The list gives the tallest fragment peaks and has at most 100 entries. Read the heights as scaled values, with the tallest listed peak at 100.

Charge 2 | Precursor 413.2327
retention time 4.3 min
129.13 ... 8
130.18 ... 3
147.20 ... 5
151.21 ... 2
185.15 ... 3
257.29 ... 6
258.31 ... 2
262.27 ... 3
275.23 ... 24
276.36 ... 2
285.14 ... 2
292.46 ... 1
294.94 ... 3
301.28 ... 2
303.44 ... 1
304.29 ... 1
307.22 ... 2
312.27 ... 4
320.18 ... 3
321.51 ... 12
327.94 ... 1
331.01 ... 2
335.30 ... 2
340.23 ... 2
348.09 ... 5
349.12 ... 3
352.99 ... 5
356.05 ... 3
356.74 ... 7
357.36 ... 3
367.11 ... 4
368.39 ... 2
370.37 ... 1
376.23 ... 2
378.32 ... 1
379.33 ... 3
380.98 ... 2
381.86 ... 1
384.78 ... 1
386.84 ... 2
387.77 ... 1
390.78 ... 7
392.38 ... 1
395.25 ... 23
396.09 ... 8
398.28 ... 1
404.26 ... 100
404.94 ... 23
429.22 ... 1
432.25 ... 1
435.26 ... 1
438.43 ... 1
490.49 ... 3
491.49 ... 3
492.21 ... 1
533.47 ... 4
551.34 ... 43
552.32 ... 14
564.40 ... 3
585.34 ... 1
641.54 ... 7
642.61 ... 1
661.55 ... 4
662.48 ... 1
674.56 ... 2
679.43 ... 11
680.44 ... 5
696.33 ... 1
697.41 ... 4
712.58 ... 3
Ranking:
* IAGHGDKK: 0.95
Chemical formula: C35H60N12O11
Monoisotopic mass: 824.4505 Da
Species: Bacteroides thetaiotaomicron
Measured neutral mass: 824.451 Da
Order taken from the database: G3-H4, G5-D6
Peak identities:
  129.13 y1-H2O
  147.20 y1
  185.15 b2
  257.29 y2-H2O
  275.23 y2
  321.51 y6^2
  356.74 y7^2
  379.33 b4
  404.26 precursor-H2O^2
  551.34 b6
  552.32 b6 M+1
  679.43 b7
  680.44 b7 M+1

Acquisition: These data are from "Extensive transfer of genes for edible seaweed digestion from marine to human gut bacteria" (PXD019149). Source organism: Bacteroides thetaiotaomicron. The digesting enzyme was trypsin. Measured on LTQ Orbitrap Classic (CID). Expect fragment mass errors of up to 0.5 m/z.